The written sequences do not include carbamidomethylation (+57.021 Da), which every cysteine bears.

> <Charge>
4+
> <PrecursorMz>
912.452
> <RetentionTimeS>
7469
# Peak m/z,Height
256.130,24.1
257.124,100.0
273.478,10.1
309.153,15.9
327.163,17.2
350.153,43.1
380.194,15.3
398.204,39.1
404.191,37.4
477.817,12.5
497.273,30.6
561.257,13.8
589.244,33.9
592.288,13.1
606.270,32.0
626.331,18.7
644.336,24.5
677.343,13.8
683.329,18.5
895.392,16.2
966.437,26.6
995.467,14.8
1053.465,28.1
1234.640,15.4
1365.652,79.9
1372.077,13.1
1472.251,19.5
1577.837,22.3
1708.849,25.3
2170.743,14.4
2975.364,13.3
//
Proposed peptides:
  NAAFMAVPGTAAVFPEHVQPFVPSKSATSAETCAR (prob. 60%)
Fragment ions: 895.392 (y8) | 966.437 (y9) | 1053.465 (y10) | 1365.652 (y13) | 683.329 (y13(2+)) | 1708.849 (y16) | 257.124 (b3) | 404.191 (b4) | 606.270 (b6) | 589.244 (b6-NH3) | 256.130 (int. PGT) | 350.153 (int. AFM) | 398.204 (int. PGTAA) | 497.273 (int. PGTAAV)

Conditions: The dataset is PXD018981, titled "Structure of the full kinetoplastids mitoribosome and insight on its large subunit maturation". The study covers Leishmania tarentolae and Trypanosoma cruzi cruzi. Proteins were digested with trypsin. Acquisition: HCD on Q Exactive.